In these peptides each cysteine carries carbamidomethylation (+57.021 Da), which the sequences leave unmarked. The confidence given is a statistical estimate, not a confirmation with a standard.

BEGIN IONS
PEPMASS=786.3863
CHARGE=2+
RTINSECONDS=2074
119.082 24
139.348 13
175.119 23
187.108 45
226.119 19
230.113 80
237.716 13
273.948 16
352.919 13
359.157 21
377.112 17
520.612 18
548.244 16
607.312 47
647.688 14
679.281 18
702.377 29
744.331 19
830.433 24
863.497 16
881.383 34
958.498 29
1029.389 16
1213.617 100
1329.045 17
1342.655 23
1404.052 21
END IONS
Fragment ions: 175.119 y1 +R, 702.377 y6, 830.433 y7 +Q, 958.498 y8 +Q, 1213.617 y11 +PSA, 607.312 y11 2+, 1342.655 y12 +E, 230.113 b2 +TQ, 359.157 b3 +E
First choice: TQEPSAQQGEEVLR, probability 0.90
Chemical formula: C64H106N20O26
Monoisotopic mass: 1570.7587 Da
Error: -0.4 ppm
Bond coverage: 6 of 13
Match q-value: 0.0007
Observed mass: 1570.758 Da

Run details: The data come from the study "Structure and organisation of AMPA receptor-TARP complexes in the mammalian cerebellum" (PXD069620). The origin of the sample is Sus scrofa domesticus. Sample details: material: cerebellar synaptosome AMPA receptor complexes; treatment: GluA4 nanobody (Nb74) pull-down. Enzyme: trypsin. Instrument = Q Exactive Plus; fragmentation = HCD.